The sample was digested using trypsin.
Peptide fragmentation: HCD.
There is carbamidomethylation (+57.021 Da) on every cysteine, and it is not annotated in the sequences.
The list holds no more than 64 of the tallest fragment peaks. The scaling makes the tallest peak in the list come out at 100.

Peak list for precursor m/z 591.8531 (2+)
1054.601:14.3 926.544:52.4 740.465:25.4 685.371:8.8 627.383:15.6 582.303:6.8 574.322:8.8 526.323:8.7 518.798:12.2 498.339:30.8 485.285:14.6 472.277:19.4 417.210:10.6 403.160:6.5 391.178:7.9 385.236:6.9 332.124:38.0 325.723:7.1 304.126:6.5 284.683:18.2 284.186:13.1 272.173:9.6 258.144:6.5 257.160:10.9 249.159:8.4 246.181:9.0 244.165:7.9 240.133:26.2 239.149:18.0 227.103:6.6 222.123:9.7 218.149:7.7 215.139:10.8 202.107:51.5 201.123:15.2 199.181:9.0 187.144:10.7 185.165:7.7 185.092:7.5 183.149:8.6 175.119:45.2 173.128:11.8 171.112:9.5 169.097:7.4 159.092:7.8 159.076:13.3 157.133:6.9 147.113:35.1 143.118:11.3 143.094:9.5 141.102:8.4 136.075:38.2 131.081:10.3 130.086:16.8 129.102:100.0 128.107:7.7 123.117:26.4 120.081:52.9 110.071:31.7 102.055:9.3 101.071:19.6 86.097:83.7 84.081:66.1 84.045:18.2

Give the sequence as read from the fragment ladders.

The 2+ precursor at m/z 591.8531 corresponds to a neutral mass of 1181.692 Da.

y ions, from the C-terminus, starting at water plus a proton (19.018):
y1 175.119: +156.101 = R
y 498.339: +323.220 = a gap that this step does not resolve
y 627.383: +129.044 = E
y 740.465: +113.082 = L/I
y 926.544: +186.079 = W
y 1054.601: +128.057 = Q
The gap from the last y ion to the whole peptide (MH+) is 128.10, which corresponds to K

b-ion series, N-terminus onward, starting at 1.007 (a proton):
b2 257.160: +256.153 = a gap that fits K + Q (order open)
b 685.371: +428.211 = a gap that this step does not resolve

What the steps support is KQWLE<gap 323.220>R; they leave the rest open. L = Leu or Ile.

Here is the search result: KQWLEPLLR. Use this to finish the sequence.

323.220 = PLL (calculated 323.221)
Whole peptide: calculated 1181.692 Da, measured 1181.692.

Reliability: almost certain, 99%
Ions assigned:
175.119,y1
498.339,y4
627.383,y5
740.465,y6
926.544,y7
1054.601,y8
257.160,b2
685.371,b5
518.798,y8-H2O++
239.149,b2-H2O
240.133,b2-NH3
84.045,Imm-E-H2O
84.081,Imm-K-NH3
86.097,Imm-L/I
101.071,Imm-Q
102.055,Imm-E
159.092,Imm-W